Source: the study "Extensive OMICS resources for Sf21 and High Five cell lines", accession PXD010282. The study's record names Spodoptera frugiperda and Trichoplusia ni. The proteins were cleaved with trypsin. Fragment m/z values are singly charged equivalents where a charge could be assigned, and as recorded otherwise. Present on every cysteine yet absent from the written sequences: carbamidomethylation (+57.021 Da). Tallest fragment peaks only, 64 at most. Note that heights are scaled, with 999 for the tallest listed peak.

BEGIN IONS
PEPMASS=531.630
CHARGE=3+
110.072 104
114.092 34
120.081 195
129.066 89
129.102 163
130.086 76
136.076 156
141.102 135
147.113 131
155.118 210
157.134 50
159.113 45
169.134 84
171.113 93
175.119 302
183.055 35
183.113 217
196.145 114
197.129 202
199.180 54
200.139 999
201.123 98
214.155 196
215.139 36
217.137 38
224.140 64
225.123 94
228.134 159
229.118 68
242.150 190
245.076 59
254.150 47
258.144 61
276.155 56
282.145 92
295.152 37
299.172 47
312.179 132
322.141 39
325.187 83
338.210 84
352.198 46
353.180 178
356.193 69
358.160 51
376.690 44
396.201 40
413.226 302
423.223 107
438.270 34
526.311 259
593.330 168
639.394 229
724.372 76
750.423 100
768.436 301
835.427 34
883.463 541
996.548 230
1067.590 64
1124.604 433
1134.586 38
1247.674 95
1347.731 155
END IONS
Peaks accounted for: 110.072 imm(H); 129.066 internal GA; 171.113 internal LG; 175.119 y1; 197.129 internal LT-H2O; 200.139 a2; 201.123 internal ID-CO; 214.155 internal IQ-CO; 215.139 internal LT; 228.134 b2; 229.118 internal ID; 242.150 internal IQ; 245.076 internal DE; 295.152 y2-NH3; 299.172 internal QLG; 312.179 y2; 352.198 internal LTH; 356.193 b3; 358.160 internal IDE; 396.201 y3-NH3; 413.226 y3; 526.311 y4; 639.394 y5; 750.423 y6-H2O; 768.436 y6; 883.463 y7; 996.548 y8; 1124.604 y10; 1347.731 y12-H2O
Possible identities: {"NIQLGAIDELLTHR": "99%"}
Modified residues: none
Explained intensity: 64%
Bond coverage: 11 of 13
Residues whose order the peaks leave open: N1-I2, G5-A6